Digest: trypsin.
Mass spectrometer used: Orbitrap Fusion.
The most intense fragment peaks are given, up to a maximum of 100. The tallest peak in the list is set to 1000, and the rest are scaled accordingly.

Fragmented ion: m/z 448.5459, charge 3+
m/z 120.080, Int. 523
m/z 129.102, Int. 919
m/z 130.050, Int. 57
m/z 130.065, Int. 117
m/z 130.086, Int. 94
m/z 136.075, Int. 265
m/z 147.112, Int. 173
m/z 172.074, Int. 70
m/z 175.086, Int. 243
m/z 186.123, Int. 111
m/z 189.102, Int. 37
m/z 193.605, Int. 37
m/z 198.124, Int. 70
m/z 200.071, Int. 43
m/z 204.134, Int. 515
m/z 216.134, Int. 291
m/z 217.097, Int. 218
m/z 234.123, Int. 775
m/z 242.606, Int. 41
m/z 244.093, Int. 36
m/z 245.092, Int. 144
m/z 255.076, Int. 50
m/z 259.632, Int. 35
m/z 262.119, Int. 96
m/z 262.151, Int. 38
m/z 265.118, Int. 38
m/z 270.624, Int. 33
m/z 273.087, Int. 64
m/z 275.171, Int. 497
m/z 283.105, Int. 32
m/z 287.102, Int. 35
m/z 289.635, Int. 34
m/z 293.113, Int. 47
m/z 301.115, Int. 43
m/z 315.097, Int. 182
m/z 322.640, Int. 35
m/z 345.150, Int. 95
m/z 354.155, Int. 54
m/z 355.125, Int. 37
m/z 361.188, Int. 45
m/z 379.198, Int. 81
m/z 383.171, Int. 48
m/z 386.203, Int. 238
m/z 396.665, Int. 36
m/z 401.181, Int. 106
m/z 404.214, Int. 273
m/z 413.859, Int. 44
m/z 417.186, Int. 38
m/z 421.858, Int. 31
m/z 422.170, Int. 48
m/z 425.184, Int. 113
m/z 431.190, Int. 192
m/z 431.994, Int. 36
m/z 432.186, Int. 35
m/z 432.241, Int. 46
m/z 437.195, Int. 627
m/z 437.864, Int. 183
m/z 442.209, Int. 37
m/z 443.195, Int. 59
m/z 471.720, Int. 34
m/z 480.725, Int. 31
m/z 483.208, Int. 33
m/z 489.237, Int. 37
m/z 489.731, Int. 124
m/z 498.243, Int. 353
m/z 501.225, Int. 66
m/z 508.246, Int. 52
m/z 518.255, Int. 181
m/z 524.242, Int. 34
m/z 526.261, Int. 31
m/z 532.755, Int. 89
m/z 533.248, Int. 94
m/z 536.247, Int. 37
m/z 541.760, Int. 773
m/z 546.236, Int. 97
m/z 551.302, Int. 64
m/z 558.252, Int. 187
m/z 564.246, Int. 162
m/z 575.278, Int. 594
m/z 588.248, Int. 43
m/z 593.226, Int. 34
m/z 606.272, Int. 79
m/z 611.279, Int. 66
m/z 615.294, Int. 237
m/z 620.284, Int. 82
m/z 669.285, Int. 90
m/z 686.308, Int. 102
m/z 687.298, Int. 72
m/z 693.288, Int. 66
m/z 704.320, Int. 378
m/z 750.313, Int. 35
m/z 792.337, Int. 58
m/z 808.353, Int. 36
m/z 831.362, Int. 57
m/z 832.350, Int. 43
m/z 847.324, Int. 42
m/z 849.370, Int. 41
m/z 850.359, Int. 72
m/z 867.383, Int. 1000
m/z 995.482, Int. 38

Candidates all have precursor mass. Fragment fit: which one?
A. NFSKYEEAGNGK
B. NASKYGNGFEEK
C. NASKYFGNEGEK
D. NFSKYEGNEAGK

D fits best.

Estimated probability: 99%
Matched peaks:
120.08: Imm-F
129.10: y(1)-18
130.09: y(1)-17
136.08: Imm-Y
147.11: y(1)
186.12: y(2)-18
193.61: y(4)-18^2
198.12: SK-18 internal
204.13: y(2)
216.13: SK internal
234.12: a(2)
244.09: NE internal
245.09: b(2)-17
259.63: y(5)^2
262.12: b(2)
265.12: YE-28 internal
275.17: y(3)
283.11: EGN-18 internal
293.11: YE internal
301.12: EGN internal
361.19: SKY-18 internal
379.20: SKY internal
386.20: y(4)-18
404.21: y(4)
489.24: y(9)-18^2
489.73: y(9)-17^2
498.24: y(9)^2
501.23: y(5)-17
518.26: y(5)
532.76: y(10)-18^2
533.25: y(10)-17^2
541.76: y(10)^2
558.25: y(6)-17
575.28: y(6)
615.29: y(11)^2
686.31: y(7)-18
687.30: y(7)-17
704.32: y(7)
849.37: y(8)-18
850.36: y(8)-17
867.38: y(8)
995.48: y(9)